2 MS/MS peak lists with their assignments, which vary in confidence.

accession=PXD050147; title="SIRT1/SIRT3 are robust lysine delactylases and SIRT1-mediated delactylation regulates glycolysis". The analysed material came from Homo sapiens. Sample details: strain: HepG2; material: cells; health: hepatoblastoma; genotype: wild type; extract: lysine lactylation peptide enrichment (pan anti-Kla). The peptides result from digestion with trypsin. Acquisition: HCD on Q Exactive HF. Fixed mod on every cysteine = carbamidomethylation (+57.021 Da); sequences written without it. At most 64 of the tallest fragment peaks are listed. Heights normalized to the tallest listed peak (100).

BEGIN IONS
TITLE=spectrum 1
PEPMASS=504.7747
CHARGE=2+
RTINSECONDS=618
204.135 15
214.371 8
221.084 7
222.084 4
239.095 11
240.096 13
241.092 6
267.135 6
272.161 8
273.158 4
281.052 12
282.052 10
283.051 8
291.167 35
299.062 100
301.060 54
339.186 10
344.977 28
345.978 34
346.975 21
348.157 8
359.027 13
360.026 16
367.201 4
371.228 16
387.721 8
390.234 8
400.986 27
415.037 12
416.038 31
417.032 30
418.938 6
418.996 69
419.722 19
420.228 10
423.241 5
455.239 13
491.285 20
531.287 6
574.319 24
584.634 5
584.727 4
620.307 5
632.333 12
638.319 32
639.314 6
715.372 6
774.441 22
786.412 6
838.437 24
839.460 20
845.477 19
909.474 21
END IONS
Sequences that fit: {"VAK(+72.02)M(+15.99)TVSGK": 0.75, "something else": 0.25}
Measured neutral mass: 1007.535 Da
Labelled peaks:
204.135 → y2
291.167 → y3
390.234 → y4
491.285 → y5
638.319 → y6
838.437 → y7
419.722 → y7++
909.474 → y8
455.239 → y8++
371.228 → b3
273.158 → y3-H2O
574.319 → y6-CH4SO
620.307 → y6-H2O
774.441 → y7-CH4SO
387.721 → y7-CH4SO++
845.477 → y8-CH4SO
423.241 → y8-CH4SO++
348.157 → M(+15.99)TV internal

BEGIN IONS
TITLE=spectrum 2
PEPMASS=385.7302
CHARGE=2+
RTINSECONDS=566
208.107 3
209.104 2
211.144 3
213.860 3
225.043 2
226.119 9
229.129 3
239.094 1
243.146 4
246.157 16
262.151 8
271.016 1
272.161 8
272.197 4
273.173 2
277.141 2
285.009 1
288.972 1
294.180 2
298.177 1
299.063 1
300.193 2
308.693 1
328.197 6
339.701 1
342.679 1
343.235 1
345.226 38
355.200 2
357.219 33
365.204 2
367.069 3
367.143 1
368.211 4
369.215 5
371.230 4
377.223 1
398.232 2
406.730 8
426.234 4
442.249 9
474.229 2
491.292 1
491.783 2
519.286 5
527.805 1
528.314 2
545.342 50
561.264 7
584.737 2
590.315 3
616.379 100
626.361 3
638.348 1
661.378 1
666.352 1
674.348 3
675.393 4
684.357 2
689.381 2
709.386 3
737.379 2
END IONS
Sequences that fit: {"GPAK(+72.02)VAR": 0.75, "something else": 0.25}
Measured neutral mass: 769.446 Da
Labelled peaks:
246.157 → y2
345.226 → y3
545.342 → y4
273.173 → y4++
616.379 → y5
308.693 → y5++
357.219 → y6++
226.119 → b3
426.234 → b4
229.129 → y2-NH3
328.197 → y3-NH3
528.314 → y4-NH3
208.107 → b3-H2O
272.161 → AK(+72.02) internal
272.197 → K(+72.02)V-CO internal
300.193 → K(+72.02)V internal
369.215 → PAK(+72.02) internal
371.230 → AK(+72.02)V internal